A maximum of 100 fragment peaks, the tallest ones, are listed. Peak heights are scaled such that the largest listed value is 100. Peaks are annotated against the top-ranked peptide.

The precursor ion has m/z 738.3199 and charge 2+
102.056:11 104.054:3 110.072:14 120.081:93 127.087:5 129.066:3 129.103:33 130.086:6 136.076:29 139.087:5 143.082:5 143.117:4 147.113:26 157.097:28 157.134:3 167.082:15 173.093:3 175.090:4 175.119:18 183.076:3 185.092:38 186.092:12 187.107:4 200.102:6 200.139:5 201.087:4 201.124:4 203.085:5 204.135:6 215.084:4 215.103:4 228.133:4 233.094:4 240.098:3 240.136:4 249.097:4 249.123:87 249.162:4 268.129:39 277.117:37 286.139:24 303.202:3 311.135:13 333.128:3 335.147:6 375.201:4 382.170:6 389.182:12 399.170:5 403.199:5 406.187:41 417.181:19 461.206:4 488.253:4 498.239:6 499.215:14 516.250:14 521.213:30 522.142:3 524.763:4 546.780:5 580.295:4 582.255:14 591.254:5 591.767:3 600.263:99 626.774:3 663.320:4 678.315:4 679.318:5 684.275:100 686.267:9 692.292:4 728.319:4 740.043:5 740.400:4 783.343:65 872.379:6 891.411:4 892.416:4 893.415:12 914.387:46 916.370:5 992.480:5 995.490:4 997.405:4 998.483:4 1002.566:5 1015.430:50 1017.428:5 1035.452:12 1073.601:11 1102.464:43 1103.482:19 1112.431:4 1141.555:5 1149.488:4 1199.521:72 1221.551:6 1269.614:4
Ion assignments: y5 684.275, y10^2 600.263, imm(F) 120.081, a2 249.123, y10 1199.521, y6 783.343, y8 1015.430, y7 914.387, y9 1102.464, y3 406.187, PST-18 internal 268.129, PS internal 185.092, b2 277.117, y4 521.213, imm(Y) 136.076, PS-28 internal 157.097, PST internal 286.139, PSTM internal 417.181, y1 175.119, PS-18 internal 167.082, y8-18^2 499.215, PSTMV internal 516.250, imm(E) 102.056, y2 335.147, y10-18^2 591.254, TM internal 233.094, b4 461.206, TM-18 internal 215.084, imm(M) 104.054
Possible peptides:
- FEPSTMVYDAC(+57.02)R (high, 99%)
PTMs: carbamidomethylation on C11 | Matched intensity: 70% | From protein: Talin-1 (TLN1, Q9Y490) | Taxon: Homo sapiens | Observed mass: 1474.625 Da

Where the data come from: The specimen is from Homo sapiens. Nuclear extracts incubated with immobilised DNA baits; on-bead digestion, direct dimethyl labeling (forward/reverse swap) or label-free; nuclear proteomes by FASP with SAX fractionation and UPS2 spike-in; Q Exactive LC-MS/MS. Sample details: material: peripheral blood mononuclear cell nuclear extract; treatment: none (nuclear proteome); extract: nuclear extract, FASP digest; method: label-free, SAX fractionation; fraction: SAX pH 8. These are HCD spectra.